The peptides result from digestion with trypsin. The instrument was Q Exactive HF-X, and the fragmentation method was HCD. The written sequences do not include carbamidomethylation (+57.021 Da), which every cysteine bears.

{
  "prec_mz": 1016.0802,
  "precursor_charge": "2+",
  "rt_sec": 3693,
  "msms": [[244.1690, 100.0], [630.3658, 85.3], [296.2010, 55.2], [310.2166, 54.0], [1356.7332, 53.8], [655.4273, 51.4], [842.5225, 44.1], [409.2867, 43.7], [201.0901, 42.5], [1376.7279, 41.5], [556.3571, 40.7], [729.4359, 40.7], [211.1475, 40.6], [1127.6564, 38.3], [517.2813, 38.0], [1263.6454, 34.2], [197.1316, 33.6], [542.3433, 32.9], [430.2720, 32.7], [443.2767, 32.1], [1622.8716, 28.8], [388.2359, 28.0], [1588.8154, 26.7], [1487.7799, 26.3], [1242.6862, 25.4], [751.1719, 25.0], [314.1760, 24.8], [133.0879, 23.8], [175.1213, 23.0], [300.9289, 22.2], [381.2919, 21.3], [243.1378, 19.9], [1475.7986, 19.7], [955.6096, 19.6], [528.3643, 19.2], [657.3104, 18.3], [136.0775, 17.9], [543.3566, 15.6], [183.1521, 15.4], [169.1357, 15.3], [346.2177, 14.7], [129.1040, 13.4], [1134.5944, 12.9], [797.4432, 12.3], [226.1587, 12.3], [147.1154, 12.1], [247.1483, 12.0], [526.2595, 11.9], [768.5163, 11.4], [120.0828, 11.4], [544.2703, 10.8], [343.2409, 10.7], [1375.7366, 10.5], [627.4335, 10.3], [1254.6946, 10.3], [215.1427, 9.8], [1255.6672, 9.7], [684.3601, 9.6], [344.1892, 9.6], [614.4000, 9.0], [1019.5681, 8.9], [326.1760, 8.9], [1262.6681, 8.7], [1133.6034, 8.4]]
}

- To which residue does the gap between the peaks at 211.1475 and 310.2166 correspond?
  Spacing 99.0691 -> valine (V), residue mass 99.0684.

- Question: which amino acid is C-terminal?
  K (lysine).

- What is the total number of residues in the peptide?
  18 residues in total.

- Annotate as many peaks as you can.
  147.1154 is y1, 244.1690 is y2, 343.2409 is y3, 430.2720 is y4, 543.3566 is y5, 614.4000 is y6, 1019.5681 is y9, 1134.5944 is y10, 1263.6454 is y11, 1376.7279 is y12, 1475.7986 is y13, 1622.8716 is y14, 211.1475 is b2, 310.2166 is b3, 409.2867 is b4, 556.3571 is b5, 655.4273 is b6, 768.5163 is b7, 1254.6946 is b11, 129.1040 is y1-H2O, 226.1587 is y2-H2O, 183.1521 is a2, 381.2919 is a4, 528.3643 is a5, 627.4335 is a6, 296.2010 is PVV internal, 346.2177 is VVF internal, 542.3433 is PVVFV internal, 120.0828 is imm. F, 136.0775 is imm. Y

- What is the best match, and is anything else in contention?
  LPVVFVIEN(+0.98)NQYAISVPK
Probability correct: 0.90
Other contenders: LPVVFVIENN(+0.98)QYAISVPK (0.10)

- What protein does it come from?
  2-oxoisovalerate dehydrogenase subunit alpha (bkdAA, A0A2X0QP21, Brochothrix thermosphacta), residues 181 to 198; it is shared, with other genes numbering 1.

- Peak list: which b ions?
  b2, b3, b4, b5, b6, b7 and b11.

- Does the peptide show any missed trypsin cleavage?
  No missed sites.